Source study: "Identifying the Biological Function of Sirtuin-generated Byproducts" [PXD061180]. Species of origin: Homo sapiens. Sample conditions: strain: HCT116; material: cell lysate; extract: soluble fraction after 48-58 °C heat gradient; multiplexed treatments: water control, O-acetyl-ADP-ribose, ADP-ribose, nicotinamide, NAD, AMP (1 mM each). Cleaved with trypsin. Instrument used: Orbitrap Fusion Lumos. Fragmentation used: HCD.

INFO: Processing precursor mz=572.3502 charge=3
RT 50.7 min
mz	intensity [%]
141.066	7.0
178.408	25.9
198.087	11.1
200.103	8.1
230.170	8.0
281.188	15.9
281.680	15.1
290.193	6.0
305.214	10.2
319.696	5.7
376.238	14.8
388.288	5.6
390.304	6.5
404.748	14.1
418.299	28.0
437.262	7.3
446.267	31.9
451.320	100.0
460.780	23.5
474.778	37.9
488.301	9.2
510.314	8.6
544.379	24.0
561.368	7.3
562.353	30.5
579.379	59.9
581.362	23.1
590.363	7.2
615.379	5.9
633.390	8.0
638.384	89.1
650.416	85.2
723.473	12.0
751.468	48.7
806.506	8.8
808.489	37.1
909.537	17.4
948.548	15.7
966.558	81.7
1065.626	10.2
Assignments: 451.320 y1, 579.379 y2, 290.193 y2(2+), 650.416 y3, 806.506 y5, 418.299 b1, 581.362 b2, 638.384 b3, 751.468 b4, 808.489 b5, 909.537 b6, 966.558 b7, 1065.626 b8, 561.368 y2-18, 562.353 y2-17, 281.680 y2-17(2+), 633.390 y3-17, 948.548 b7-18, 390.304 a1, 723.473 a4, 200.103 int AQ, 305.214 cleaved tag
Peptide call: [+304.2071]-LYGLGTGVAQK[+304.2071] [0.99]
Molecular formula: C66[13C]14H133N15[15N]4O21; Calculated mass: 1714.0275 Da; Error: +0.8 ppm; Matched intensity: 73%; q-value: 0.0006; Protein match: CCR4-NOT transcription complex subunit 8 (CNOT8, Q9UFF9); Residues: 259-269; Taxon: Homo sapiens; Neutral mass: 1714.029 Da; Order not shown by the fragments: none